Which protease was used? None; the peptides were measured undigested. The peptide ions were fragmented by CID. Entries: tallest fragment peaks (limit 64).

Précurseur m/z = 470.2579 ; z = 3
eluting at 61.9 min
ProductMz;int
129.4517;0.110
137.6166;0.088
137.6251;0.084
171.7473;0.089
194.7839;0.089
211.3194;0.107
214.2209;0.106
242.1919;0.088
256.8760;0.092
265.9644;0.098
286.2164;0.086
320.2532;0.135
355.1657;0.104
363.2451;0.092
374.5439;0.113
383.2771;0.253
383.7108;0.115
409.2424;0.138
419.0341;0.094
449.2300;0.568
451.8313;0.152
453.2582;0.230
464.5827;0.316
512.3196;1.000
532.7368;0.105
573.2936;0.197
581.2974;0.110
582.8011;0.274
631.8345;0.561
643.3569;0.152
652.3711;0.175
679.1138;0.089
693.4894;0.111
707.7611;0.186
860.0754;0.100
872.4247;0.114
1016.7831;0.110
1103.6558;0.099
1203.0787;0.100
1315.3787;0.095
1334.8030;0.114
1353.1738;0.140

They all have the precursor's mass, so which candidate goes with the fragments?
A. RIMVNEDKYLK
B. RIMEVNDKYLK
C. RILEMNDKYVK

C; RILEMNDKYVK.

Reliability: 99%
Identified fragments: b3+ at 383.2771, y6++ at 383.7108, y3+ at 409.2424, y7++ at 449.2300, parent-NH3+++ at 464.5827, b4+ at 512.3196, b9-H2O++ at 573.2936, b10++ at 631.8345, b5+ at 643.3569, y5+ at 652.3711, b7+ at 872.4247